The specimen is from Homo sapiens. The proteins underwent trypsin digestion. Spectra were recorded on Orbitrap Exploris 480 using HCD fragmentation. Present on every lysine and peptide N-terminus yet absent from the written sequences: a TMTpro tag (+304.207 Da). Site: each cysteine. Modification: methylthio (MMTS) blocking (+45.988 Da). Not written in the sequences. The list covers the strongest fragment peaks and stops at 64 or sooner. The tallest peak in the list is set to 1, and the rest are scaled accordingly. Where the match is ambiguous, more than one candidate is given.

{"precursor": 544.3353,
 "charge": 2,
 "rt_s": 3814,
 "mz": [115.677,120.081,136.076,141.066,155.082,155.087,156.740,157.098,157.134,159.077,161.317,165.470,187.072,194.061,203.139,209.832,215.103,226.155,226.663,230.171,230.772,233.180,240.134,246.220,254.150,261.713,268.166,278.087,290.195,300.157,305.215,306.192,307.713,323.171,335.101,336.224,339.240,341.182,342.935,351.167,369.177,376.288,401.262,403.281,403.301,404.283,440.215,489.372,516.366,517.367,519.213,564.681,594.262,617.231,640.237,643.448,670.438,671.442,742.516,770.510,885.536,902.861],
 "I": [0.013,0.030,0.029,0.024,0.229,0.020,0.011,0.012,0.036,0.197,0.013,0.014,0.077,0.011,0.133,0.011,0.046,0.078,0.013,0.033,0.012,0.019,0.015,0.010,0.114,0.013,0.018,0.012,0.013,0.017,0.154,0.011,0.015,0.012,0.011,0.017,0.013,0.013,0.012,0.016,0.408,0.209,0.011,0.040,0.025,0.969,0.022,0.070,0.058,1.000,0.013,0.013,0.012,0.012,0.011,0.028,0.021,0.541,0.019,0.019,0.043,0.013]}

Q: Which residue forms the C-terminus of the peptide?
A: It is leucine or isoleucine (L/I).

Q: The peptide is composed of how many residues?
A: It contains 8 residues.

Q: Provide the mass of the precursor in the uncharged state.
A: By the relation M = (m/z − 1.00728) × 2, M is 1086.656 Da.

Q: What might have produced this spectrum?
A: VLPGVDAL (confidence 0.95)

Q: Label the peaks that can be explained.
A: y2 +AL 203.139, b1 +V 404.283, b2 +L 517.367, b4 +PG 671.442, b5 +V 770.510, b6 +D 885.536, y3-H2O 300.157, a1 376.288, a2 489.372, a4 643.448, a5 742.516, internal-PG 155.082, internal-GV 157.098, internal-DA-CO 159.077, internal-DA 187.072, internal-VD 215.103, internal-PGV 254.150, internal-LPG 268.166, internal-PGVD 369.177, internal-PGVDA 440.215, intact tag 305.215